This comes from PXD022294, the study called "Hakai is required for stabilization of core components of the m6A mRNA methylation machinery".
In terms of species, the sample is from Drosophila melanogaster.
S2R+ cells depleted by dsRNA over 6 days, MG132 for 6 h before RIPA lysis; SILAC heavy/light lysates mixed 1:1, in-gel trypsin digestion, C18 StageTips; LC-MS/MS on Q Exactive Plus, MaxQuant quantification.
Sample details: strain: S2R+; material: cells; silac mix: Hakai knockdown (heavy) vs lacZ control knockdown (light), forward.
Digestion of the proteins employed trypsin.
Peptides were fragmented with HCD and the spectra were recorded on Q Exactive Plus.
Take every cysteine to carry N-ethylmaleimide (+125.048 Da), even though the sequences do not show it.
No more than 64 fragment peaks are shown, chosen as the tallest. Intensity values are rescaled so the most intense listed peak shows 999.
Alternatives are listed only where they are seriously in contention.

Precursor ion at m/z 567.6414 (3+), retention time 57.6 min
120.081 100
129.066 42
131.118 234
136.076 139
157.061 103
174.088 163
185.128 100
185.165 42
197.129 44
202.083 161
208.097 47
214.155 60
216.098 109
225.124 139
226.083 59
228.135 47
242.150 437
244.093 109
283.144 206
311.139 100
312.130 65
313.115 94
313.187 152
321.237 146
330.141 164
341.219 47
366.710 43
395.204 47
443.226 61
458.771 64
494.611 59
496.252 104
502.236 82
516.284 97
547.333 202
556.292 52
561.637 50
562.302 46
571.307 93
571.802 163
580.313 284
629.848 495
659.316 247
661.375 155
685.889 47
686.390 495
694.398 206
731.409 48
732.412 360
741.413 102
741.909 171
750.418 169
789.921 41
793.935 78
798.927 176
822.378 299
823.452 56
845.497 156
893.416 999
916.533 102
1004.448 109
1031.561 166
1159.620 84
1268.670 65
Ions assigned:
ion	m/z
y1	185.128
y2	321.237
y4	547.333
y5	661.375
y6	732.412
y6²⁺	366.710
y7	845.497
y8	916.533
y8²⁺	458.771
y9	1031.561
y9²⁺	516.284
y10	1159.620
y10²⁺	580.313
y11²⁺	629.848
y12²⁺	686.390
y13²⁺	750.418
y14²⁺	793.935
b2	202.083
b3	330.141
b4	443.226
y10-H2O²⁺	571.307
y10-NH3²⁺	571.802
y13-H2O²⁺	741.413
y13-NH3²⁺	741.909
b3-H2O	312.130
b3-NH3	313.115
a2	174.088
precursor-H2O³⁺	561.637
internal-QL-CO	214.155
internal-SQ	216.098
internal-VQ	228.135
internal-QL	242.150
internal-QD	244.093
internal-QLV	341.219
Candidate sequences:
  NSQLVQDAIANPEK(+8)R(+10) 0.99
Chemical formula: C58[13C]12H119N17[15N]6O25
Precursor error: +3.0 ppm
Intensity explained: 56%
Bond coverage: 13 of 14
From protein: alpha-glucosidase (CD98hc, A0A0B4KGE4)
Residues whose order the peaks leave open: P12-E13